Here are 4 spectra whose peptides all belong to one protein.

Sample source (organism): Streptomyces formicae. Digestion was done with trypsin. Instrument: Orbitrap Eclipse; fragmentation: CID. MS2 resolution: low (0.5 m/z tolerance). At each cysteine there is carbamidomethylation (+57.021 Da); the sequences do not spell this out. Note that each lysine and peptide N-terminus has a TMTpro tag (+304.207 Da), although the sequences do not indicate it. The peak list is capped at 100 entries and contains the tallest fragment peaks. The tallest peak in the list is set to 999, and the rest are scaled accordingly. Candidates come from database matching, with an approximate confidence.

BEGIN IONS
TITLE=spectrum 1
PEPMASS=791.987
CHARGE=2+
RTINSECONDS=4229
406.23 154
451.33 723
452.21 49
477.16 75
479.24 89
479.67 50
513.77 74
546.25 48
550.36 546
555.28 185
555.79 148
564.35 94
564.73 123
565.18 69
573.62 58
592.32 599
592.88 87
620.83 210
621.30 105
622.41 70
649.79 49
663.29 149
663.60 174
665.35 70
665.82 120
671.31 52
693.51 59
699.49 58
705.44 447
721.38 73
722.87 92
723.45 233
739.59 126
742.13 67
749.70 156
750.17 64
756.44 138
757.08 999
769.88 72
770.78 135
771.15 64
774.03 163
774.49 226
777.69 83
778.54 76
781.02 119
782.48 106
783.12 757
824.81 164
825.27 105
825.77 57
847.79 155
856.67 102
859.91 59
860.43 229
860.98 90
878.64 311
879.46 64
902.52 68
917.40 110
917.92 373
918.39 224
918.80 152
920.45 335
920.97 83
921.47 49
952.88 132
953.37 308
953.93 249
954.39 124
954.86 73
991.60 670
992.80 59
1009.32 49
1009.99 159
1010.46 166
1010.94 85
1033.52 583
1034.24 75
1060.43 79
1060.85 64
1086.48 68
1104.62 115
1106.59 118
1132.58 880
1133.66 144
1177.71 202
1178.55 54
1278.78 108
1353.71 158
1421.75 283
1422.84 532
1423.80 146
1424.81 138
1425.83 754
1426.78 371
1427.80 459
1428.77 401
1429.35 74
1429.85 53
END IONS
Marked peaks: [(1132.58, "b8"), (783.12, "p-H2O^2+"), (451.33, "y1"), (991.60, "y6"), (592.32, "b3"), (1033.52, "b7"), (550.36, "y2"), (705.44, "b4"), (920.45, "b6"), (878.64, "y5"), (774.49, "y4-NH3 or b5-H2O"), (1177.71, "y8"), (406.23, "b1"), (1133.66, "b8 M+1"), (1106.59, "y7"), (1104.62, "a8"), (564.35, "a3"), (477.16, "b2"), (902.52, "b6-H2O"), (879.46, "y5 M+1"), (1178.55, "y8 M+1"), (452.21, "y1 M+1")]
Likeliest peptide: TADLSQIVK
Assignment confidence: very high
Other contenders: none close

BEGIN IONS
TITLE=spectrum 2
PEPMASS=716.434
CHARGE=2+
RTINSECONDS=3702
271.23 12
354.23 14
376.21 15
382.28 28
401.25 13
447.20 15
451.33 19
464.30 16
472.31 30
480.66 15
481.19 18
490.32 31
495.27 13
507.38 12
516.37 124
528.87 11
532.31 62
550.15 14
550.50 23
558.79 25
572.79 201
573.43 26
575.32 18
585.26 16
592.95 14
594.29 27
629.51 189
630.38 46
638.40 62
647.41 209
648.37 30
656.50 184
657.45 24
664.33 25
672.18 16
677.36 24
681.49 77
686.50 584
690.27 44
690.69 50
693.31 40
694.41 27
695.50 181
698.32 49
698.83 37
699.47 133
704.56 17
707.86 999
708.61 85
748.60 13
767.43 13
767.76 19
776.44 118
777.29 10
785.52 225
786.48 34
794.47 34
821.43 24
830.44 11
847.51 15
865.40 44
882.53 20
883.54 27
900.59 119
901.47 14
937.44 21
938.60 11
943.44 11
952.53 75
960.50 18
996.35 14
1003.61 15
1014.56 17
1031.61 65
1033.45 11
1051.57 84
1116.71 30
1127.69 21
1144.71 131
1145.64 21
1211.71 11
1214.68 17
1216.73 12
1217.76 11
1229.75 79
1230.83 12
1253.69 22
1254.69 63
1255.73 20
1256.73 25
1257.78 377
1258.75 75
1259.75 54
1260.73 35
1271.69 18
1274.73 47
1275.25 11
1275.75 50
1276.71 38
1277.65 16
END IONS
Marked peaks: [(707.86, "p-H2O^2+"), (1257.78, "b9"), (785.52, "y7"), (647.41, "b3"), (572.79, "b8^2+"), (629.51, "b9^2+ or b3-H2O"), (656.50, "y6"), (1144.71, "b8"), (516.37, "b7^2+"), (900.59, "y8"), (776.44, "b4"), (1229.75, "a9"), (1258.75, "b9 M+1"), (1031.61, "b7"), (532.31, "b2"), (786.48, "y7 M+1"), (648.37, "b3 M+1"), (1116.71, "a8"), (472.31, "y4"), (883.54, "y8-NH3"), (657.45, "y6 M+1"), (1145.64, "b8 M+1"), (1127.69, "b8-NH3"), (882.53, "y8-H2O"), (901.47, "y8 M+1"), (777.29, "b4 M+1")]
Likeliest peptide: ARDEALAIIR
Assignment confidence: very high
Other contenders: none close

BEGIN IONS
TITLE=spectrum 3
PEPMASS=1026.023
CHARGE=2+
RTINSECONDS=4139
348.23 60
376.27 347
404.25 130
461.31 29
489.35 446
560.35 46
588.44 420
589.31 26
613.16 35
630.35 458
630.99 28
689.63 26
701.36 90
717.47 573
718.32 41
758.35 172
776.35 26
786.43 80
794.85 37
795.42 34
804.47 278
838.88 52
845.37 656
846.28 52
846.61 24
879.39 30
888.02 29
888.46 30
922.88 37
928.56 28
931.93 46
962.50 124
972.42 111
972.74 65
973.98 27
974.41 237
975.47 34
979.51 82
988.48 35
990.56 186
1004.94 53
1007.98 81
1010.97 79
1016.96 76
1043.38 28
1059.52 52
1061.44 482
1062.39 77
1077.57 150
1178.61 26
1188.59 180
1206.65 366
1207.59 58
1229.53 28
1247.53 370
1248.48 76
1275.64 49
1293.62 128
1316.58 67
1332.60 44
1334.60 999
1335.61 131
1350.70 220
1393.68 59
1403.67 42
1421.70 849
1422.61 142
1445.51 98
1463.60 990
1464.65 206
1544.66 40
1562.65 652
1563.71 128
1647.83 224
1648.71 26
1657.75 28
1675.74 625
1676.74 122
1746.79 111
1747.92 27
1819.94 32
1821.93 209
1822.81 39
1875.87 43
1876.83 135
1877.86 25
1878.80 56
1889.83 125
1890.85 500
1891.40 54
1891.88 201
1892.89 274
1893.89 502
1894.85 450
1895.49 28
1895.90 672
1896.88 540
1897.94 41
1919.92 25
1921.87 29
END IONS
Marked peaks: [(1334.60, "y13"), (1463.60, "y14"), (1421.70, "b11"), (845.37, "y9"), (1562.65, "y15"), (1675.74, "y16"), (717.47, "b4"), (1061.44, "y11"), (630.35, "y6"), (489.35, "b2"), (588.44, "b3"), (1247.53, "y12"), (1206.65, "b8"), (376.27, "b1"), (804.47, "b5"), (974.41, "y10"), (1647.83, "b13"), (1350.70, "b10"), (1464.65, "y14 M+1"), (990.56, "b6"), (1188.59, "b8-H2O"), (758.35, "y8"), (1077.57, "b7"), (1422.61, "b11 M+1"), (1876.83, "b16"), (1335.61, "y13 M+1"), (404.25, "y4"), (1563.71, "y15 M+1"), (1293.62, "b9"), (962.50, "a6"), (1676.74, "y16 M+1"), (972.42, "b6-H2O"), (701.36, "y7"), (786.43, "b5-H2O"), (1062.39, "y11 M+1"), (1248.48, "y12 M+1"), (1316.58, "y13-H2O"), (348.23, "a1"), (1393.68, "a11"), (1207.59, "b8 M+1"), (1059.52, "b7-H2O"), (846.28, "y9 M+1"), (1275.64, "b9-H2O"), (560.35, "a3"), (1332.60, "b10-H2O"), (1403.67, "b11-H2O"), (718.32, "b4 M+1"), (1544.66, "y15-H2O"), (975.47, "y10 M+1"), (461.31, "a2"), (1043.38, "y11-H2O"), (1657.75, "y16-H2O"), (1229.53, "y12-H2O"), (1178.61, "a8"), (589.31, "b3 M+1"), (1648.71, "b13 M+1"), (1877.86, "b16 M+1")]
Likeliest peptide: ALVESWSESGAPESAAR
Assignment confidence: very high
Other contenders: none close

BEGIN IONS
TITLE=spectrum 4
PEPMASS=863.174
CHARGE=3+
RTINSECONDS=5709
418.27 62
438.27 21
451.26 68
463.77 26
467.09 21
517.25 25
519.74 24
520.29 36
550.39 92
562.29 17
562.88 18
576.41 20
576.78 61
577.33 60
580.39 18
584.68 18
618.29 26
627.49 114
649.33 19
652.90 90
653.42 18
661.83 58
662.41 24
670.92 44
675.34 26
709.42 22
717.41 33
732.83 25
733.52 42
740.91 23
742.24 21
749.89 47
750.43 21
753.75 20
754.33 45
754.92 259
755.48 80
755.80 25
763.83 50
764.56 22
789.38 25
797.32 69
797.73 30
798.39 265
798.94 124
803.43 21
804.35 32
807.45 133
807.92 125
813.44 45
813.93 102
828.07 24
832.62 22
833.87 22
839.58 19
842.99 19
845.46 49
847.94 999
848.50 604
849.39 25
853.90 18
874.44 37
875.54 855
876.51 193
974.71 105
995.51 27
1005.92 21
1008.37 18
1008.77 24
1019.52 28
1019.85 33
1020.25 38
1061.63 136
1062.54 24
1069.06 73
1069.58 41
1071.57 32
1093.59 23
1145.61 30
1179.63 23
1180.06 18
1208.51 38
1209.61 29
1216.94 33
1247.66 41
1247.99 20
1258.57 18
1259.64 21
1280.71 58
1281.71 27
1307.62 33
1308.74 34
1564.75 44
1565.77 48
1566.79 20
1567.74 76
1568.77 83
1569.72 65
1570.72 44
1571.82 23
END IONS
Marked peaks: [(847.94, "b13-H2O^2+"), (875.54, "y5"), (798.39, "b12-H2O^2+"), (754.92, "b11-H2O^2+"), (876.51, "y5 M+1"), (1061.63, "y7"), (807.45, "b12^2+"), (627.49, "b9^2+"), (974.71, "y6"), (550.39, "y2"), (1069.06, "b17^2+"), (451.26, "y1"), (670.92, "b10^2+"), (1247.66, "y8"), (1019.52, "b16^2+"), (675.34, "b4"), (1062.54, "y7 M+1")]
Likeliest peptide: GTVIHNLITSWSVPEVVK
Assignment confidence: very high
Other contenders: none close

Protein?
Phosphomannomutase (KY5_3193c, A0A291Q924).

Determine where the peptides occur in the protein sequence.
TADLSQIVK (2-10), ALVESWSESGAPESAAR (129-145), GTVIHNLITSWSVPEVVK (280-297), ARDEALAIIR (444-453).

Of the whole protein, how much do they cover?
54 of 454 residues (12%).